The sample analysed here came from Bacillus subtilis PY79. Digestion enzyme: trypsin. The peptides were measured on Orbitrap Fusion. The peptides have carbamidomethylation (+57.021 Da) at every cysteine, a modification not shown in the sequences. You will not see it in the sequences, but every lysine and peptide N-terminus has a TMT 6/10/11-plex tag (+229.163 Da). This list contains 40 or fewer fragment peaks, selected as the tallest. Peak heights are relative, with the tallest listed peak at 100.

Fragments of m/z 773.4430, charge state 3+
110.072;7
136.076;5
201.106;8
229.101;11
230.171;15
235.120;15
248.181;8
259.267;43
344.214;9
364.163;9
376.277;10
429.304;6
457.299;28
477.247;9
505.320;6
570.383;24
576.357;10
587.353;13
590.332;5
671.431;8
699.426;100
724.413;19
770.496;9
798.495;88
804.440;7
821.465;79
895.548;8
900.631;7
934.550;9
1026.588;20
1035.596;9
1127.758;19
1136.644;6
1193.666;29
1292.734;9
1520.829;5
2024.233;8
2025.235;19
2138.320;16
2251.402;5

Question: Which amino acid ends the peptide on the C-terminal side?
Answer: Arginine, i.e. R.

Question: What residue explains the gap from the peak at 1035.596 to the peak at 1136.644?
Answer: Gap of 101.048 observed, consistent with residue mass 101.048 for threonine (T).

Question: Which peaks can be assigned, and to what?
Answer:
587.353	y5+
724.413	y6+ +H
821.465	y7+ +P
934.550	y8+ +I
1035.596	y9+ +T
1136.644	y10+ +T
1193.666	y11+ +G
1292.734	y12+ +V
1520.829	y14+ +PM
344.214	b1+ +N
457.299	b2+ +L
570.383	b3+ +I
699.426	b4+ +E
798.495	b5+ +V
895.548	b6+ +P
1026.588	b7+ +M
804.440	y7-NH3+
429.304	a2+
671.431	a4+
770.496	a5+
201.106	int PM-CO
229.101	int PM
235.120	int PH
364.163	int PHE
477.247	int IPHE
590.332	int PHEII
110.072	Imm-H
230.171	cleaved tag

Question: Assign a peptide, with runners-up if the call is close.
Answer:
- NLIEVPMVGTTIPHEIIGR 0.99

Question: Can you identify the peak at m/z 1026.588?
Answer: That's b7+ at m/z 1026.588, in other words the first 7 residues (NLIEVPM), charge 1+.

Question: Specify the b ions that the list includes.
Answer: b1, b2, b3, b4, b5, b6 and b7.

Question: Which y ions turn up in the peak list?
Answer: y5, y6, y7, y8, y9, y10, y11, y12 and y14.